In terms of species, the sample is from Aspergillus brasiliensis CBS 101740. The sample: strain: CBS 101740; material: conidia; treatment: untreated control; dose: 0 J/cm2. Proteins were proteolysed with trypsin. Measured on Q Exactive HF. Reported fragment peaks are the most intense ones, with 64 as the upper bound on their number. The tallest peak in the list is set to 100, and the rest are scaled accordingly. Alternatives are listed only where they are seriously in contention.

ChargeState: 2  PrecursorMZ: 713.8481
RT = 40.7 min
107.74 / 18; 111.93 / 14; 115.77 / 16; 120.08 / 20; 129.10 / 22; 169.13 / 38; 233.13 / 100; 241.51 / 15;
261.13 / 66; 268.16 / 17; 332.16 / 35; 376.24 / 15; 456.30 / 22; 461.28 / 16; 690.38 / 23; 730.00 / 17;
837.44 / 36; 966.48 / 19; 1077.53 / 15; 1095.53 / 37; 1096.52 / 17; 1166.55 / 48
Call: M[Oxidation]LAEEFGTASNIK - 0.99
Molecular formula: C61H99N15O22S
Protein: eRF1/Pelota-like N-terminal domain-containing protein (ASPBRDRAFT_58106, A0A1L9UAQ8)
Position in protein: 52-64
Taxon: Aspergillus brasiliensis
Precursor neutral mass: 1425.682 Da
Residues whose order the peaks leave open: M1-L2, G7-A9, S10-K13
Assignments: 461.28 -> y4+ | 690.38 -> y7+ | 837.44 -> y8+ | 966.48 -> y9+ | 1095.53 -> y10+ | 1166.55 -> y11+ | 261.13 -> b2+ | 332.16 -> b3+ | 129.10 -> y1-H2O+ | 1077.53 -> y10-H2O+ | 268.16 -> b3-CH4SO+ | 233.13 -> a2+ | 120.08 -> imm F